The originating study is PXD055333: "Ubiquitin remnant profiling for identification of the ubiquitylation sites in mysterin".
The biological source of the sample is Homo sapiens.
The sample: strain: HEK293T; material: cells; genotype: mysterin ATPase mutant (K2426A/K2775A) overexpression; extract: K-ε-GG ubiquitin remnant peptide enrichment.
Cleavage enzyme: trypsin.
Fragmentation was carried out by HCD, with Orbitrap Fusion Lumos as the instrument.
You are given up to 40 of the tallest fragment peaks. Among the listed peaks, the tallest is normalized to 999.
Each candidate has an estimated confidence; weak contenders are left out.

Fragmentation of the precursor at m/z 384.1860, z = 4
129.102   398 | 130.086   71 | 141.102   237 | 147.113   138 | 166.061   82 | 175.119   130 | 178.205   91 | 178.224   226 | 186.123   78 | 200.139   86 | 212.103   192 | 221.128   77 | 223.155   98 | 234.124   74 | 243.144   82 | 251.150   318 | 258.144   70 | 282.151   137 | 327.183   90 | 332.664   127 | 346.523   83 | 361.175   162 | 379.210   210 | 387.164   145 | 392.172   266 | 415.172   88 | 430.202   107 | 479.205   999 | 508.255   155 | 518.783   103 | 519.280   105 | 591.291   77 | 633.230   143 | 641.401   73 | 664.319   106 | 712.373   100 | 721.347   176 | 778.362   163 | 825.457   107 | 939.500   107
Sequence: IHQETFGK[+114.0429]SGC[+57.0215]R
Confidence in the match: 99%
Modifications: a diglycine remnant of ubiquitin on K8 and carbamidomethylation on C11 | Chemical formula: C63H100N22O21S | Monoisotopic mass: 1532.7154 Da | Error: -0.3 ppm | Bonds covered: 8 of 11 | Taxon: Homo sapiens | Precursor neutral mass: 1532.715 Da
Fragment assignments: [(175.119, "y1"), (223.155, "a2"), (251.150, "b2"), (361.175, "y5²⁺"), (379.210, "b3"), (392.172, "y3"), (479.205, "y4"), (508.255, "b4"), (591.291, "b5-H2O"), (721.347, "y5"), (778.362, "y6")]